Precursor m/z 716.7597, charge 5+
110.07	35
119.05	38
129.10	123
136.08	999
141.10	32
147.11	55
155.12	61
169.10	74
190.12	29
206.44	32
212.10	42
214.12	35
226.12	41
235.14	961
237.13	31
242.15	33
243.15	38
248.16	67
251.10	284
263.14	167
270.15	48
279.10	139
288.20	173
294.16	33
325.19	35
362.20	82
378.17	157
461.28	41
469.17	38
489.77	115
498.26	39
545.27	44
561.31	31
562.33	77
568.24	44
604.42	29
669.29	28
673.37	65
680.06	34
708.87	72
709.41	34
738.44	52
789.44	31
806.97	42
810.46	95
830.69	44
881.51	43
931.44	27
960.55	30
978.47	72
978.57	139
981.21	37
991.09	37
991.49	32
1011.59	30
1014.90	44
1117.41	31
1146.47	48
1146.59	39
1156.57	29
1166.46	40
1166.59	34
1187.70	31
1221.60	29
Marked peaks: 147.11 -> y(1); 248.16 -> y(2); 362.20 -> y(3); 461.28 -> y(4); 489.77 -> y(9) 2+; 263.14 -> b(2); 378.17 -> b(3); 129.10 -> y(1)-H2O; 235.14 -> a(2); 141.10 -> internal-PA-CO; 169.10 -> internal-PA; 212.10 -> internal-GPG; 214.12 -> internal-VN; 237.13 -> internal-HV; 243.15 -> internal-NK; 251.10 -> internal-DY-CO; 270.15 -> internal-PAT; 279.10 -> internal-DY; 294.16 -> internal-GHV; 325.19 -> internal-GPGL; 110.07 -> imm(H); 136.08 -> imm(Y)
Likeliest peptide: YVDYVNC(cam)GHVTAYGPGLTHGVVNKPATFTVNTK
Reliability: fairly high, 90%
PTMs: carbamidomethylation on C7; Calculated monoisotopic mass: 3578.7616 Da; Error: +0.1 ppm; Explained intensity: 64%; Source protein: Filamin-A (FLNA, P21333); Residues: 1859-1891

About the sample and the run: The sample was prepared from Homo sapiens. Recorded for this sample: clinical group: histologically normal; time: adult; material: gallbladder; extract: SDS-PAGE gel protein fractionation; method: gel fractionation, LTQ Orbitrap Elite; fraction: 11. The peptide ions were fragmented by HCD.